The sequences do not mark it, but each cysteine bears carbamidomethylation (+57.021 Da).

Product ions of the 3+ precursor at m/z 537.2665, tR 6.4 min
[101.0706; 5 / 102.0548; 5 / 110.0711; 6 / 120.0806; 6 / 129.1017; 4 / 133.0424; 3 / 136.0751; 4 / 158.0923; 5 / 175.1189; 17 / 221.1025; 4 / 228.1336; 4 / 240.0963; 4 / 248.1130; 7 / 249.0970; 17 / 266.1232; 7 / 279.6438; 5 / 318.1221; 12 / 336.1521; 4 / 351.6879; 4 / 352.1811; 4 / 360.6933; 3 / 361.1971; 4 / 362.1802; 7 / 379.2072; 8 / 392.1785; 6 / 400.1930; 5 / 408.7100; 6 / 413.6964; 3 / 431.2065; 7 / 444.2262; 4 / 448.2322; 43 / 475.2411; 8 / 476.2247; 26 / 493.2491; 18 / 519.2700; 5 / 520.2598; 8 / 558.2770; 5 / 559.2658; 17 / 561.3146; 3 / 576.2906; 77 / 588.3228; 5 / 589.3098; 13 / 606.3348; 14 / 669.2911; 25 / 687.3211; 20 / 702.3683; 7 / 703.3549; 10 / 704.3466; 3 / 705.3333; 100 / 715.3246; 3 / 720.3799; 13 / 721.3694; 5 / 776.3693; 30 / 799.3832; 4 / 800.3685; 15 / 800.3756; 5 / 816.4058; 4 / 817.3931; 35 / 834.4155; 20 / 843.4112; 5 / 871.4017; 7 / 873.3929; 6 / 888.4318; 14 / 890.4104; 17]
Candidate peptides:
* QHLNLNNAEQLCR (prob. 99%)
PTMs: only the fixed ones
Formula: C65H108N24O22S
Calculated monoisotopic mass: 1608.7791 Da
Mass error: -0.9 ppm
Observed mass: 1608.778 Da
Stretches of unproven order: Q1-H2, L11-C12
Interpreted peaks: a1 at 101.0706, immonium E at 102.0548, immonium H at 110.0711, immonium C(cam) at 133.0424, y1-17 at 158.0923, y1 at 175.1189, LN internal at 228.1336, b2-18 at 248.1130, b2-17 at 249.0970, b2 at 266.1232, y2-17 at 318.1221, b6-18^2+ at 351.6879, b6-17^2+ at 352.1811, b6^2+ at 360.6933, b3-18 at 361.1971, b3-17 at 362.1802, b3 at 379.2072, b7-18^2+ at 408.7100, y3-17 at 431.2065, b8-18^2+ at 444.2262, y3 at 448.2322, b4-18 at 475.2411, b4-17 at 476.2247, b4 at 493.2491, y4-18 at 558.2770, y9^2+ at 559.2658, y4 at 576.2906, b5-18 at 588.3228, b5-17 at 589.3098, b5 at 606.3348, y5-18 at 687.3211, b6-18 at 702.3683, b6-17 at 703.3549, y5 at 705.3333, b6 at 720.3799, y6 at 776.3693, b7-18 at 816.4058, b7-17 at 817.3931, b7 at 834.4155, y7-17 at 873.3929, b8-17 at 888.4318, y7 at 890.4104

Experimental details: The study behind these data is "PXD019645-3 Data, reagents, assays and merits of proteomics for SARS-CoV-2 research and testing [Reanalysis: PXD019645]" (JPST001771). Digestion protease: trypsin. MS/MS acquired on Orbitrap Fusion Lumos.